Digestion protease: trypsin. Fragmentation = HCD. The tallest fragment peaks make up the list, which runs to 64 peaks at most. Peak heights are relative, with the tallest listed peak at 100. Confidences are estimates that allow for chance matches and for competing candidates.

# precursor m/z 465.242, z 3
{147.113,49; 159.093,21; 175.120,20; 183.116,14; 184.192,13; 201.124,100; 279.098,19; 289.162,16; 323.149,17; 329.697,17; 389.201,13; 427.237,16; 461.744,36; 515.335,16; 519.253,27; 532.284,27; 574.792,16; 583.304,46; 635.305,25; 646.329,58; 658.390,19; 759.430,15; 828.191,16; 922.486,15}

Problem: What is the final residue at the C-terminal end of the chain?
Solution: R = arginine.

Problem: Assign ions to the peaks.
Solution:
mz,ion
175.12,y1 +R
289.16,y2 +N
532.28,y4 +DK
646.33,y5 +N
922.49,y7 +YL
461.74,y7^2
519.25,y8^2 +D
583.30,y9^2 +K
635.31,b5
574.79,y9-NH3^2
201.12,a2
279.10,int(DY)

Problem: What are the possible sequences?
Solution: DLKDYLNDKNR
Confidence: firm, 99%